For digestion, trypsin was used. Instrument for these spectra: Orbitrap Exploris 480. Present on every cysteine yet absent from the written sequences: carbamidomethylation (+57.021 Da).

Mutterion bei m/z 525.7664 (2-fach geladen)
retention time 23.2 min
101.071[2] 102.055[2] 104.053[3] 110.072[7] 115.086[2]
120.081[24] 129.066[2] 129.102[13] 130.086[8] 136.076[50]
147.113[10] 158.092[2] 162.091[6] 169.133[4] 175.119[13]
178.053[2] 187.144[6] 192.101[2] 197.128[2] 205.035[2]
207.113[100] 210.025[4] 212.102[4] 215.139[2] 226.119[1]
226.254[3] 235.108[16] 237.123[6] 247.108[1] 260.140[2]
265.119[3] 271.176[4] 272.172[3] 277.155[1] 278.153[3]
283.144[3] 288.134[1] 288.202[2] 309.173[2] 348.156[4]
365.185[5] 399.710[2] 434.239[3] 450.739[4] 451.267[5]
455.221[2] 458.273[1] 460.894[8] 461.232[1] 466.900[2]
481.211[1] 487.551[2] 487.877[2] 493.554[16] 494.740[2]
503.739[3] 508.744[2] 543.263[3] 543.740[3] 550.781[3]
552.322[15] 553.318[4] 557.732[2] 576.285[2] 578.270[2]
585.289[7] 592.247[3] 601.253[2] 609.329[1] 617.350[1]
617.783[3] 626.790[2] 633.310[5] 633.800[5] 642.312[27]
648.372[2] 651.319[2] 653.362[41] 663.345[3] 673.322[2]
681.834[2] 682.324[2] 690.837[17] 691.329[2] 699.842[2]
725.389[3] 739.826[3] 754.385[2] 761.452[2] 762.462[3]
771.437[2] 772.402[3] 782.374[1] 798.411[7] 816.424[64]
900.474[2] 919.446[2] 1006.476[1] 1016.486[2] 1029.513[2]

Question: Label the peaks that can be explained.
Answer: {"y1": 175.119, "y2": 288.202, "y3": 451.267, "y5": 653.362, "y6": 816.424, "b2": 235.108, "y1-NH3": 158.092, "y2-NH3": 271.176, "y3-NH3": 434.239, "y6-H2O": 798.411, "y6-H2O(2+)": 399.710, "b4-H2O": 481.211, "a2": 207.113, "internal YT-CO": 237.123, "internal YT-H2O": 247.108, "internal YT": 265.119, "internal YL": 277.155, "immonium F": 120.081, "immonium Y": 136.076}

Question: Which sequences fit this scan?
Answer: SFYTTYLR
Posterior probability: 0.99
Other contenders: none in contention